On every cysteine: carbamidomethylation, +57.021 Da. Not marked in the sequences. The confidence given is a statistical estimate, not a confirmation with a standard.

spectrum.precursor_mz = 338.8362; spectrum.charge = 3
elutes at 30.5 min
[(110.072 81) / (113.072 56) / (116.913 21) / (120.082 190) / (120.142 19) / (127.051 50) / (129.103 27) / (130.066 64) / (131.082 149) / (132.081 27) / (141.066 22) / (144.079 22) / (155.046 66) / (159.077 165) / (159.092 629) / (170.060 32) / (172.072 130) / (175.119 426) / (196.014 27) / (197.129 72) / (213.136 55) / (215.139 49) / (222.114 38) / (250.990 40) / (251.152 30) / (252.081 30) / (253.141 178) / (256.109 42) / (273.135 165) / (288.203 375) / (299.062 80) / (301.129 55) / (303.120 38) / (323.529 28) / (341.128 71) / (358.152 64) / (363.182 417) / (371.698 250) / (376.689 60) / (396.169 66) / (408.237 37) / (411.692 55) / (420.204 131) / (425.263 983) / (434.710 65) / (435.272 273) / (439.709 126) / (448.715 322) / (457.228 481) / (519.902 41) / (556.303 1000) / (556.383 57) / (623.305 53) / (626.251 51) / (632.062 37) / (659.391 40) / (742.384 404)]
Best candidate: TGNWMHIR
Confidence: very strong
Formula: C44H67N15O11S; Calculated mass: 1013.4865 Da; Intensity explained: 75%; Protein match: Nucleoporin NUP35 (NUP35, Q8NFH5); Residues: 207-214; Protein's organism: Homo sapiens; Precursor neutral mass: 1013.487 Da
Assignments: 110.072 (imm. H) | 131.082 (a_2) | 141.066 (b_2-H2O) | 144.079 (int(GN-CO)) | 159.077 (b_2) | 159.092 (imm. W) | 172.072 (int(GN)) | 175.119 (y_1) | 213.136 (y_3^2) | 251.152 (int(HI)) | 273.135 (int(NW-CO)) | 288.203 (y_2) | 301.129 (int(NW)) | 358.152 (int(GNW)) | 363.182 (y_5-NH3^2) | 371.698 (y_5^2) | 408.237 (y_3-NH3) | 411.692 (b_7-H2O^2) | 420.204 (y_6-NH3^2) | 425.263 (y_3) | 448.715 (y_7-NH3^2) | 457.228 (y_7^2) | 556.303 (y_4) | 742.384 (y_5)

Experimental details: Sample organism: Homo sapiens. Tandem mass spectra were obtained by HCD.